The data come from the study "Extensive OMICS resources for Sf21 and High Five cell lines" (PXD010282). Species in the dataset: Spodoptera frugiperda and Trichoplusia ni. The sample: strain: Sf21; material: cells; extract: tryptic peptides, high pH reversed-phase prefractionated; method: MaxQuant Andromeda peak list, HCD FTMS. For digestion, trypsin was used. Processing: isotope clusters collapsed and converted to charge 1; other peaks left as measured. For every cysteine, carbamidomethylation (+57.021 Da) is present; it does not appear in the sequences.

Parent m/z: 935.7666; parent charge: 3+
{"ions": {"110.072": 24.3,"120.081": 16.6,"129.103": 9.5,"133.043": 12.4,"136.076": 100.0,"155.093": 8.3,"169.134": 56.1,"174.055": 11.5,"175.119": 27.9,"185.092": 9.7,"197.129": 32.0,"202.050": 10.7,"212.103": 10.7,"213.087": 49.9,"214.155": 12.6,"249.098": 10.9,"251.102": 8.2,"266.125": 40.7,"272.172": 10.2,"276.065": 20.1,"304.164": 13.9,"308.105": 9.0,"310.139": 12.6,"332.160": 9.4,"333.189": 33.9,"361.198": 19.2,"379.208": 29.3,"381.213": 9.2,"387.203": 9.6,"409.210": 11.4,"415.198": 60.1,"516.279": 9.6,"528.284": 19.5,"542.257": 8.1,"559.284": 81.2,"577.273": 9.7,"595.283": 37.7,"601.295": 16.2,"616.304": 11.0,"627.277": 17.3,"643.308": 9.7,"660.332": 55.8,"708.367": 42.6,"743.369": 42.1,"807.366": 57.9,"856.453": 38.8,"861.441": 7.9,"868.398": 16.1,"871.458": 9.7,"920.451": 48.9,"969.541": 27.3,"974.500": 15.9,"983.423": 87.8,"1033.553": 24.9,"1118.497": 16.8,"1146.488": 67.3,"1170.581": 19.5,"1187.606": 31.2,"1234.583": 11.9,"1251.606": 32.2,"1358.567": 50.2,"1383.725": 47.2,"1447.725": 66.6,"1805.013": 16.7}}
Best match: HQISELCDYPDPVW(diox)LLM(ox)TPEGTR (prob. 0.90)
Mods: dioxidation on W14 and oxidation on M17 | Calculated monoisotopic mass: 2804.2786 Da | Matched intensity: 85% | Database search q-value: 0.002 | Order not shown by the fragments: H1-Q2, S4-E5, P10-D11, P12-V13, W14-L15, P19-E20, G21-T22
Marked peaks:
- 110.072: H immonium
- 133.043: C(cam) immonium
- 136.076: Y immonium
- 169.134: int. PV-CO
- 175.119: y1+
- 185.092: int. PD-CO
- 197.129: int. PV
- 213.087: int. PD
- 249.098: b2-NH3+
- 266.125: b2+
- 276.065: int. CD
- 304.164: int. W(diox)L-CO
- 310.139: int. PDP
- 332.160: int. W(diox)L
- 333.189: y3+
- 361.198: b3-H2O+
- 379.208: b3+
- 409.210: int. PDPV
- 415.198: int. PVW(diox)
- 528.284: int. PVW(diox)L
- 542.257: y5-NH3+
- 559.284: y5+
- 577.273: b5-H2O+
- 595.283: b5+
- 627.277: int. PDPVW(diox)
- 643.308: y6-NH3+
- 660.332: y6+
- 708.367: b6+
- 743.369: y7-CH4SO+
- 807.366: y7+
- 856.453: y8-CH4SO+
- 868.398: b7+
- 920.451: y8+
- 969.541: y9-CH4SO+
- 983.423: b8+
- 1118.497: a9+
- 1146.488: b9+
- 1187.606: y10-CH4SO+
- 1234.583: y10-NH3+
- 1251.606: y10+
- 1358.567: b11+
- 1383.725: y12-CH4SO+
- 1447.725: y12+